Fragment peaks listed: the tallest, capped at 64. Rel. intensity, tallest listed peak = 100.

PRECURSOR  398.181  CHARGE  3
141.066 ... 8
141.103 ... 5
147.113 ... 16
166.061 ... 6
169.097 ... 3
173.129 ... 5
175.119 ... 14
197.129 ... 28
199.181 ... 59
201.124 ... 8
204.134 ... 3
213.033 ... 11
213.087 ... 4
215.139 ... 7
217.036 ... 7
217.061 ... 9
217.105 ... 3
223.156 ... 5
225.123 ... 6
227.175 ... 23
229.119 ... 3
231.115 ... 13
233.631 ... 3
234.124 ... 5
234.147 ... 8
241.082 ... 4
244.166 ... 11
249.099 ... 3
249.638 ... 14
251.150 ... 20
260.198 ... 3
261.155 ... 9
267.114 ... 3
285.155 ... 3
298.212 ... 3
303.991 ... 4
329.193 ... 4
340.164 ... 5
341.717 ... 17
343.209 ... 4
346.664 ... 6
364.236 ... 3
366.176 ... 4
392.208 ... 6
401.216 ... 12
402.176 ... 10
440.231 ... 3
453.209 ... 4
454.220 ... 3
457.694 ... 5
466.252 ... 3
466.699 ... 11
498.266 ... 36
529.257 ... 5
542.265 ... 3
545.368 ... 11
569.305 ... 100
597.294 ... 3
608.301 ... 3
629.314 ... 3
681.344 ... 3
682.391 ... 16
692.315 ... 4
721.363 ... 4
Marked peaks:
  147.113 y1 +K
  204.134 y2 +G
  261.155 y3 +G
  529.257 y5 +MH
  692.315 y6 +Y
  346.664 y6^2+
  466.699 b7^2+
  402.176 y7-H2O^2+
  225.123 b2-H2O
  457.694 b7-H2O^2+
  215.139 a2
Interpretation: ELEEYMHGGK
Reliability: fairly high
Chemical formula: C51H77N13O18S
Explained intensity: 13%
Cleavages seen: 5 of 9
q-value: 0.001
Organism: Bos taurus
Observed mass: 1191.521 Da

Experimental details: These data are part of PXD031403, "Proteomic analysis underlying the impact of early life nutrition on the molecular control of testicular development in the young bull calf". The sample was sourced from Bos taurus. Experimental condition: material: testes parenchyma. Digestion was done with trypsin. Fragmentation: HCD; instrument: Q Exactive.